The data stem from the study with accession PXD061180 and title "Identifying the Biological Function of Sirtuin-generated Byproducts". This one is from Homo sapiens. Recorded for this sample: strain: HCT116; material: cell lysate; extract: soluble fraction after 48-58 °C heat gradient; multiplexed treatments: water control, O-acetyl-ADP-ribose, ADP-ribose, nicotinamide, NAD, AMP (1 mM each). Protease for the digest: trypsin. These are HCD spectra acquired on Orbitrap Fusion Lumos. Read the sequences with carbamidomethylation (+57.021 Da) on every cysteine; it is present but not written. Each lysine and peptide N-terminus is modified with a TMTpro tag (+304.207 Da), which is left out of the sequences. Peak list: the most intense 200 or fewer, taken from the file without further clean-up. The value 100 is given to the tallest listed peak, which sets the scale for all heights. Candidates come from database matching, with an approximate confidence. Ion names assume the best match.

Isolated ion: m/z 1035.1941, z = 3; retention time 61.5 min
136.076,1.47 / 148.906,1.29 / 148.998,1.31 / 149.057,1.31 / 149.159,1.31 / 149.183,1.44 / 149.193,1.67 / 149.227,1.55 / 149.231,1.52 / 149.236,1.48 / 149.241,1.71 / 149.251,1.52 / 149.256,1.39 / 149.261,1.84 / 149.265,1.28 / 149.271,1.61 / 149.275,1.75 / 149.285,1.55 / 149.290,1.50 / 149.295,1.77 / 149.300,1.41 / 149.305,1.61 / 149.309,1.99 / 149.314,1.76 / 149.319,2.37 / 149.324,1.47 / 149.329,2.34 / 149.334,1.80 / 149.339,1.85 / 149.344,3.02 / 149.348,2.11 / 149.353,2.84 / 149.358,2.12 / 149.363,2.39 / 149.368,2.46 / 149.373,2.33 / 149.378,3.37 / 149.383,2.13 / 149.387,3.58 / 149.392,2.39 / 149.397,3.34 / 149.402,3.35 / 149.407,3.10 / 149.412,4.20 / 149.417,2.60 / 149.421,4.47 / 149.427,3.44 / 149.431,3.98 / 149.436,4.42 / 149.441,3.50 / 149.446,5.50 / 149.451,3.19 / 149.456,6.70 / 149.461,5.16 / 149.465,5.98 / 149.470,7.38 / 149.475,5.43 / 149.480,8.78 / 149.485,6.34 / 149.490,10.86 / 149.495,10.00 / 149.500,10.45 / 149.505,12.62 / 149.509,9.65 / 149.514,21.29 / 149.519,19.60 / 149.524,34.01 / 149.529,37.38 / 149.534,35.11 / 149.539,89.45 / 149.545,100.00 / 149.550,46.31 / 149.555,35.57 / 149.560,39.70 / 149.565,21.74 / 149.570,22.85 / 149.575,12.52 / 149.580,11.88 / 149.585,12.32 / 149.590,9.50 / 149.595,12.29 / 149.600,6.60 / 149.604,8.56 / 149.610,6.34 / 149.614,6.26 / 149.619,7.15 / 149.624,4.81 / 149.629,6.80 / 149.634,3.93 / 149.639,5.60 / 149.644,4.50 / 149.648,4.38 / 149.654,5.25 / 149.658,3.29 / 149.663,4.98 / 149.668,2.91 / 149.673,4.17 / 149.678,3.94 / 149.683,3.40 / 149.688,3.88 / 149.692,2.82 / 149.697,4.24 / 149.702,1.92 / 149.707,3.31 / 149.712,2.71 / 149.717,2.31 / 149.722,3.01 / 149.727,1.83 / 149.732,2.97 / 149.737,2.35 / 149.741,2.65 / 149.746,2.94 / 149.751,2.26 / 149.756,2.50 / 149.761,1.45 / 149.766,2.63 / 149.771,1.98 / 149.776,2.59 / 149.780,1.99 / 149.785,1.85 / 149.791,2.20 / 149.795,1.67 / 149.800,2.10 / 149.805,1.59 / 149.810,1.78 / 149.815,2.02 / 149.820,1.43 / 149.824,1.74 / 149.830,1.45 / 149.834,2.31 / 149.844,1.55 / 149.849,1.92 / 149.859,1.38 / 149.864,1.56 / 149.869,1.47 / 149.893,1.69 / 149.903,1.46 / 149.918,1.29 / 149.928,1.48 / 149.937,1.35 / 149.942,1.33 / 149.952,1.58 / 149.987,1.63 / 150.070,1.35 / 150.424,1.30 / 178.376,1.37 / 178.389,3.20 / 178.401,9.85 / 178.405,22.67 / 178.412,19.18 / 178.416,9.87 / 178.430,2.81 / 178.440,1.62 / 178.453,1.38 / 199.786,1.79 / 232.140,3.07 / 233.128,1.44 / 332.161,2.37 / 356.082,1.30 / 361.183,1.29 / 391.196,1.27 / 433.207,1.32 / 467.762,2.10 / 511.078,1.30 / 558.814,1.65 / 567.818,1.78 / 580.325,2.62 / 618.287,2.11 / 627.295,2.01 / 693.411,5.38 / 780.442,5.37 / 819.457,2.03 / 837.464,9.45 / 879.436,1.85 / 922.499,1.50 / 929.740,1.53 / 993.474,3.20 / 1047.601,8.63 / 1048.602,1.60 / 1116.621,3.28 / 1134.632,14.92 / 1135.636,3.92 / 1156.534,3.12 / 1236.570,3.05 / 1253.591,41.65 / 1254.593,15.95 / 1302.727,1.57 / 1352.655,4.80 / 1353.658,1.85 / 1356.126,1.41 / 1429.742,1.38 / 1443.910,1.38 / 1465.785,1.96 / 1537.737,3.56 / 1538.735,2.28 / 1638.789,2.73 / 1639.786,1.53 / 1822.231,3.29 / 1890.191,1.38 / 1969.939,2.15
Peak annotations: y2 +GR at 232.14, y3 +E at 361.18, y7 at 879.44, y8 +N at 993.47, y9 +Y at 1156.53, y10 +P at 1253.59, y10^2+ at 627.30, y11 +V at 1352.66, y13 +GQ at 1537.74, y14 +T at 1638.79, y17 +PAY at 1969.94, b3 +TSS at 580.33, b4 +I at 693.41, b5 +S at 780.44, b6 +G at 837.46, b8 +PL at 1047.60, b9 +S at 1134.63, b11 +PA at 1302.73, b12 +Y at 1465.79, y10-17 at 1236.57, b6-18 at 819.46, b9-18 at 1116.62, imm Y at 136.08, b8 13C at 1048.60, b9 13C at 1135.64, y10 13C at 1254.59, y11 13C at 1353.66, y13 13C at 1538.74, y14 13C at 1639.79
Likeliest peptide: TSSISGPLSPAYTGQVPYNYNQLEGR [90%]
Monoisotopic mass: 3102.5583 Da
Backbone bonds with an ion: 16 of 25
Protein's organism: Homo sapiens
Measured neutral mass: 3102.560 Da
Residues whose order the peaks leave open: T1-S3, P7-L8, P10-A11, G14-Q15, Y20-L23, G25-R26